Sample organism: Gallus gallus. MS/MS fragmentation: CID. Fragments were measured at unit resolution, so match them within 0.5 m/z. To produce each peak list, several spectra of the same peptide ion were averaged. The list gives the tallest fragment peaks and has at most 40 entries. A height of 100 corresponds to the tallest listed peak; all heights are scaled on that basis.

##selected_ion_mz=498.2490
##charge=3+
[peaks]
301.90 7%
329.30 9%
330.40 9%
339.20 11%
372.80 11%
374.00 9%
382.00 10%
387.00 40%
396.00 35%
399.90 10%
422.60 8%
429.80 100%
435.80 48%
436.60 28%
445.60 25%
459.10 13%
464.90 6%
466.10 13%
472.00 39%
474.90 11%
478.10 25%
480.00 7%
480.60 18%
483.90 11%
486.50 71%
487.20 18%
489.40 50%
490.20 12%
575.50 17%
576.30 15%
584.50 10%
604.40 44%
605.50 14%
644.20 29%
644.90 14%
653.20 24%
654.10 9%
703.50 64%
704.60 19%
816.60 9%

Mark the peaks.
y3 = 329.30; b6(2+) = 339.20; b7-18(2+) = 387.00; b7(2+) = 396.00; y11(3+) = 435.80; b8(2+) = 445.60; y12(3+) = 464.90; y4 = 489.40; y4 isotope = 490.20; y10(2+) = 584.50; y5 = 604.40; y5 isotope = 605.50; y11(2+) = 653.20; y6 = 703.50; y6 isotope = 704.60; y7 = 816.60

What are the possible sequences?
TSHIHTLVDC[Carbamidomethyl]GPR
Confidence: near certain, 99%

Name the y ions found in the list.
y3, y4, y5, y6, y7, y10, y11 and y12.

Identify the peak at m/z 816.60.
What appears at m/z 816.60 is y7, namely the last 7 residues (LVDCGPR), charge 1+.